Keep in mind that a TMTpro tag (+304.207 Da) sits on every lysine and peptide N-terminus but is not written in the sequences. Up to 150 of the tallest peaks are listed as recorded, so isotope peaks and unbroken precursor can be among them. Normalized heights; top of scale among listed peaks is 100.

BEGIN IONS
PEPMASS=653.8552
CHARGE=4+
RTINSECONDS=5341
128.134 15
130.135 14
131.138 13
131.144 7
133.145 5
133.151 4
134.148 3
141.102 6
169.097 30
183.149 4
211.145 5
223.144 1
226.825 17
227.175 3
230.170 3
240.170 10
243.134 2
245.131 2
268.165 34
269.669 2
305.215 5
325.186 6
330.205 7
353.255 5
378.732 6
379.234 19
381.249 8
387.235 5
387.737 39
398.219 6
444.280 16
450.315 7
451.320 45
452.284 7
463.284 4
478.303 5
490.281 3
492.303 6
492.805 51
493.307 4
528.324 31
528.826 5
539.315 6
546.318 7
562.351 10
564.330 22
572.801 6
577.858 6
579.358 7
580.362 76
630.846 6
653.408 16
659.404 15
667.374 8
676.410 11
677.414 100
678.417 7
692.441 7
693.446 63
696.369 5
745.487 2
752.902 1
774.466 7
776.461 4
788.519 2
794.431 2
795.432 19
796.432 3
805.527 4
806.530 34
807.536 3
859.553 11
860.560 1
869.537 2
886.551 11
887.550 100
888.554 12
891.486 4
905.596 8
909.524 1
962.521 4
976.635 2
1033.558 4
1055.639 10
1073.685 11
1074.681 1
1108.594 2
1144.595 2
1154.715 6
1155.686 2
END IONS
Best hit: FSQQIAELMVQAADSTKH
Reliability: very likely
Calculated monoisotopic mass: 2611.3925 Da
Error: -0.3 ppm
Source protein: Chaperone protein HtpG (htpG, P61184)
Observed mass: 2611.392 Da
Marked peaks:
ion	m/z
b4	795.43
reporter ion	128.13
reporter ion	130.14
reporter ion	131.14
b3	667.37
b1	452.28
reporter ion	131.14
y9++	630.85
y8-NH3++	572.80
b2	539.32
y10++	696.37
tag ion	305.22
reporter ion	133.15
y7	1033.56
reporter ion	133.15
y4	776.46
y5	891.49
y6	962.52
reporter ion	134.15
b4 isotope	796.43
b7	1108.59
y8-NH3	1144.60
y11++	752.90
Looks chimeric with: SATLPLPAVILEK (3+, m/z 654.08): y1 451.32, b2 463.28, b3 564.33, y2 580.36, b4 677.41, y3 693.45, b5 774.47, y4 806.53, b6 887.55, y5 905.60, y6 976.64, b8 1055.64, y7 1073.69, b9 1154.72

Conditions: Sample source (organism): Bdellovibrio bacteriovorus HD100. The protease here was trypsin. Instrument = Orbitrap Fusion Lumos.